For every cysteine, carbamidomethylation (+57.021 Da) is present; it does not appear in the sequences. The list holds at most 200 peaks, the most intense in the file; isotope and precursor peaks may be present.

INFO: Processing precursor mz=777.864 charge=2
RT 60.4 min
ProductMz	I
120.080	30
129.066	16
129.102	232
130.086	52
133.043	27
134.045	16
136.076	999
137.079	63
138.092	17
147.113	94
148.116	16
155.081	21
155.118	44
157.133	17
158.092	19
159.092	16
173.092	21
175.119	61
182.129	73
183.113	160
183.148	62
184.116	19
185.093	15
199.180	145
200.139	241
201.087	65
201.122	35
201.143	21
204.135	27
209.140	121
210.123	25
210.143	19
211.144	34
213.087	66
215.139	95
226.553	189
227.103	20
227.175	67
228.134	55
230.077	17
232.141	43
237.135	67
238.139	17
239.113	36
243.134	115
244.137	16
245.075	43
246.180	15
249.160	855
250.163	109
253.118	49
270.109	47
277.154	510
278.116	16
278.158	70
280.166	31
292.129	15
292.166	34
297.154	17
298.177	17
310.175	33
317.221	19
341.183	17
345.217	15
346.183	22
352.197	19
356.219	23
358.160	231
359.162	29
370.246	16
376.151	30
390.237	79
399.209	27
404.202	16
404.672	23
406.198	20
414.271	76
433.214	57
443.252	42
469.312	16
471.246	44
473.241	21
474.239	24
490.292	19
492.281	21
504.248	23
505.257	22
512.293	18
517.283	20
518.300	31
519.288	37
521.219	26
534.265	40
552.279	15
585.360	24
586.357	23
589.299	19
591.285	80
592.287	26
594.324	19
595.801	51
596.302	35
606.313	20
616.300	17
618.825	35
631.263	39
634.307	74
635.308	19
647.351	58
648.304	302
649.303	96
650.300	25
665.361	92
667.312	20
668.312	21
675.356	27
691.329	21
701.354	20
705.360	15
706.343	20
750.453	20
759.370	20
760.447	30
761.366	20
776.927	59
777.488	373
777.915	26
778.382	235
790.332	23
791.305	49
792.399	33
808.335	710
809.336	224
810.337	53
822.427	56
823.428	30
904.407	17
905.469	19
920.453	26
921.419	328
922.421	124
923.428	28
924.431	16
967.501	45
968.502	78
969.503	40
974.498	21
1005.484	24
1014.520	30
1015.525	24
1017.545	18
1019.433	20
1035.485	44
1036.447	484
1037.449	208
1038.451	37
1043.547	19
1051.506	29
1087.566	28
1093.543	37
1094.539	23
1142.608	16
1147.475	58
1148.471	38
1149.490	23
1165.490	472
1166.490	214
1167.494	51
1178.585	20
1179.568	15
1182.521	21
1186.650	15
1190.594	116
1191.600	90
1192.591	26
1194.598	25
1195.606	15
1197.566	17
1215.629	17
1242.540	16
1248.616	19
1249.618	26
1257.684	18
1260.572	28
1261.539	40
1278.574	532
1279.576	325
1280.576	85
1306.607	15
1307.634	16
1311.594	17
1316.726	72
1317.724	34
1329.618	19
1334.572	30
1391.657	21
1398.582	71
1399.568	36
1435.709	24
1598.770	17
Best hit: YILEN[Deamidated]ICGGTSNGR
Conf.: very strong, 99%
PTMs: deamidation on N5
Chemical formula: C64H103N19O24S
Theoretical neutral mass: 1553.7144 Da
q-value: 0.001
Protein match: NADH:ubiquinone oxidoreductase, NADH-binding (51 kD) subunit (Ferpe_0861, H9UBT2)
Residues: 413-426
Marked peaks: 133.043 -> imm. C(cam); 136.076 -> imm. Y; 137.079 -> imm. Y M+1; 158.092 -> y1-NH3; 175.119 -> y1; 199.180 -> IL-CO internal; 215.139 -> LE-CO internal; 227.175 -> IL internal; 232.141 -> y2; 243.134 -> LE internal; 244.137 -> LE internal M+1; 245.075 -> EN[Deamidated] internal; 249.160 -> a2; 250.163 -> a2 M+1; 277.154 -> b2; 278.158 -> b2 M+1; 346.183 -> y3; 356.219 -> ILE internal; 358.160 -> LEN[Deamidated] internal; 359.162 -> LEN[Deamidated] internal M+1; 390.237 -> b3; 404.672 -> y8++; 433.214 -> y4; 471.246 -> ILEN[Deamidated] internal; 534.265 -> y5; 591.285 -> y6; 592.287 -> y6 M+1; 606.313 -> a5; 616.300 -> b5-H2O; 634.307 -> b5; 635.308 -> b5 M+1; 648.304 -> y7; 649.303 -> y7 M+1; 790.332 -> y8-H2O; 791.305 -> y8-NH3; 808.335 -> y8; 809.336 -> y8 M+1; 810.337 -> y8 M+2; 921.419 -> y9; 922.421 -> y9 M+1; 923.428 -> y9 M+2; 924.431 -> y9 M+3; 1036.447 -> y10; 1037.449 -> y10 M+1; 1038.451 -> y10 M+2; 1147.475 -> y11-H2O; 1148.471 -> y11-H2O M+1; 1165.490 -> y11; 1166.490 -> y11 M+1; 1167.494 -> y11 M+2; 1260.572 -> y12-H2O; 1261.539 -> y12-NH3; 1278.574 -> y12; 1279.576 -> y12 M+1; 1280.576 -> y12 M+2; 1391.657 -> y13

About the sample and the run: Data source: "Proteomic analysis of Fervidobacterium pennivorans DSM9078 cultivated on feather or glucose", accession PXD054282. The sample was taken from Fervidobacterium pennivorans DSM 9078. Experimental condition: strain: DSM 9078; genome: CP003260. Protein digestion was performed with trypsin. Acquisition instrument: Orbitrap Exploris 480.